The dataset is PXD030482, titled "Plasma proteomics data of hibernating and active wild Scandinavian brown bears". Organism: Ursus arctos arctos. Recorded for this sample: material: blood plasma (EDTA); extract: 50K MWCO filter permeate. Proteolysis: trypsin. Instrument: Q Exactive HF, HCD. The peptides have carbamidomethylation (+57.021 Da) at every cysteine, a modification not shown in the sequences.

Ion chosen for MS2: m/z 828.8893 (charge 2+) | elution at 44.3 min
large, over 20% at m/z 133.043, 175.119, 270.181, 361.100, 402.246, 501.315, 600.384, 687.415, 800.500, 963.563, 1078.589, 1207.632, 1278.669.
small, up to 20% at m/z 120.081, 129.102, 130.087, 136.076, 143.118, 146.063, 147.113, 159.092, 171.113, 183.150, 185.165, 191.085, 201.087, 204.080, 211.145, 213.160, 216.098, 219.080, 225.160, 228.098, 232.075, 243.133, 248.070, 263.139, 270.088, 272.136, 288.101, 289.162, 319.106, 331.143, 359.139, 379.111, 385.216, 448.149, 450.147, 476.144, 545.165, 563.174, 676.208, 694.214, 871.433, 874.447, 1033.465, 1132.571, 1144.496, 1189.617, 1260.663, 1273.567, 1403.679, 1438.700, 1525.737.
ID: MSCAEDYLSVVLNR
Confidence in the match: almost certain, 99%
Not ruled out: none found
PTMs: only the fixed ones
Monoisotopic mass: 1655.7647 Da
Bonds covered: 13 of 13
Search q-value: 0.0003
Observed mass: 1655.764 Da
Residues the ladder does not order: none
Ions assigned:
C(cam) immonium: 133.043
Y immonium: 136.076
y1: 175.119
internal VL-CO: 185.165
a2: 191.085
internal AE: 201.087
internal CA-CO: 204.080
internal VL: 213.160
b2: 219.080
internal CA: 232.075
internal SC: 248.070
y2-NH3: 272.136
y2: 289.162
internal SCA: 319.106
b3-H2O: 361.100
b3: 379.111
y3-NH3: 385.216
y3: 402.246
internal SCAE: 448.149
b4: 450.147
internal CAED: 476.144
y4: 501.315
y5: 600.384
b6-H2O: 676.208
y6: 687.415
b6: 694.214
y7: 800.500
y8: 963.563
y9: 1078.589
y10-H2O: 1189.617
y10: 1207.632
y11-H2O: 1260.663
y11: 1278.669
y12: 1438.700
y13: 1525.737